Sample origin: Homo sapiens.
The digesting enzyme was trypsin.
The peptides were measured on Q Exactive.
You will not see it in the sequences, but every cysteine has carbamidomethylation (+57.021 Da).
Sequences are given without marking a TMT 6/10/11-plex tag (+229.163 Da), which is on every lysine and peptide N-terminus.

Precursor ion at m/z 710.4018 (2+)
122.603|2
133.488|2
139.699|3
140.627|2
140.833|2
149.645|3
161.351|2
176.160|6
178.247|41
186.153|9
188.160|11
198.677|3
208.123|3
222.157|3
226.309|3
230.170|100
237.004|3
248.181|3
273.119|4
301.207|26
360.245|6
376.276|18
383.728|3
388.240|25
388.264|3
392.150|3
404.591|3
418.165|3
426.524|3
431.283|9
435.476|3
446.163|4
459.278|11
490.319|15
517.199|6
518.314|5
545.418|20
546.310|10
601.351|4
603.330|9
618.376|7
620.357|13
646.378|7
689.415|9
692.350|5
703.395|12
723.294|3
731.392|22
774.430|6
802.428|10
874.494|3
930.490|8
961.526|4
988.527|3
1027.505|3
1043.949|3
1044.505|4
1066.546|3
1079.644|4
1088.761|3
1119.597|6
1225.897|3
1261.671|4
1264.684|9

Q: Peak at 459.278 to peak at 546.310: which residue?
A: The gap is 87.032, which matches serine (S), residue mass 87.032.

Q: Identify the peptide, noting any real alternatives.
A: ASASGQAQNK
P(correct): 99%

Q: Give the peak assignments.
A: 230.170: intact tag | 273.119: int SGQ | 301.207: b1+ | 360.245: a2+ | 376.276: y1+ | 388.240: b2+ | 431.283: a3+ | 459.278: b3+ | 490.319: y2+ | 518.314: a4+ | 546.310: b4+ | 601.351: y3-NH3+ | 603.330: b5+ | 618.376: y3+ | 689.415: y4+ | 703.395: a6+ | 731.392: b6+ | 774.430: a7+ | 802.428: b7+ | 874.494: y6+ | 930.490: b8+ | 961.526: y7+ | 1027.505: b9-NH3+ | 1119.597: y9+

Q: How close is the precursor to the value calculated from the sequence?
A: Error in ppm: +0.5 (calculated m/z 710.4014).

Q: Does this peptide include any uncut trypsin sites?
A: Zero missed sites.